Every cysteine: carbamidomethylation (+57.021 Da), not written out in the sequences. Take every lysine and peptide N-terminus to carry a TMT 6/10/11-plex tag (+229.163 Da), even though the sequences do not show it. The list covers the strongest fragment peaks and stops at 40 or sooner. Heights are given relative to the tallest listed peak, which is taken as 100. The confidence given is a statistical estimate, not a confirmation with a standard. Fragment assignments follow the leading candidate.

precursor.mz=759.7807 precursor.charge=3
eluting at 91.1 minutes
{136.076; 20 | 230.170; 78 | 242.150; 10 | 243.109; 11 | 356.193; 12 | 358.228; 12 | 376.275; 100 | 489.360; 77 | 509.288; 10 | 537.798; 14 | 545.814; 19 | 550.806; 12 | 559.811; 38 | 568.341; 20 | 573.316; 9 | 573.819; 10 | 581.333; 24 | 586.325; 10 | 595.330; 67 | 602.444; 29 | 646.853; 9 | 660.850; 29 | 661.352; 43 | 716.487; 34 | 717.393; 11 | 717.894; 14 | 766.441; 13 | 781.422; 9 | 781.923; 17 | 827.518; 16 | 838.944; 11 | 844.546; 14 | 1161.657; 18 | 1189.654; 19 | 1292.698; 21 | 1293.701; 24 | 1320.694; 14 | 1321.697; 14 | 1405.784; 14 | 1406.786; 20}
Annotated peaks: 376.275 y_1, 230.170 tag ion, 489.360 y_2, 595.330 b_9 2+, 661.352 b_10 2+ 13C, 559.811 b_8 2+, 716.487 y_4, 660.850 b_10 2+, 602.444 y_3, 1293.701 a_10 13C, 1292.698 a_10, 568.341 b_3-NH3, 136.076 immonium Y, 1189.654 b_9, 1161.657 a_9, 827.518 y_5-NH3, 1321.697 b_10 13C, 844.546 y_5, 1320.694 b_10, 717.894 b_11 2+ 13C, 766.441 b_5-NH3, 550.806 b_8-H2O 2+, 356.193 internal LQN, 358.228 b_1, 243.109 internal QN, 717.393 b_11 2+, 586.325 b_9-H2O 2+, 242.150 internal LQ, 509.288 b_7 2+, 781.422 b_12 2+
First choice: QARPTYATAMLQNLLK
Confidence: very high
Calculated monoisotopic mass: 2276.3081 Da; Precursor mass error: +5.4 ppm; Share of listed intensity explained: 84%; Backbone bonds with an ion: 10 of 15; Protein match: Unconventional myosin-VI (Myo6, Q64331); Position in protein: 1247-1262; Precursor neutral mass: 2276.320 Da; Stretches of unproven order: A2-A7

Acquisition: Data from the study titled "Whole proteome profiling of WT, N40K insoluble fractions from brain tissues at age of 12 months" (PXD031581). Material from Mus musculus was analysed. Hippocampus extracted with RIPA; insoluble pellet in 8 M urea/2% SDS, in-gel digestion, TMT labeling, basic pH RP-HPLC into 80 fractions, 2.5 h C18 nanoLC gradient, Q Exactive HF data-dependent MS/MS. Experimental condition: run type: fraction series; material: hippocampus; time: 12 months of age; extract: RIPA-insoluble fraction (8 M urea, 2% SDS); tmt mix: wild type and N40K transgenic; fraction: 32. The protease used was trypsin. The fragmentation method was HCD, and the measurements were made on Q Exactive HF.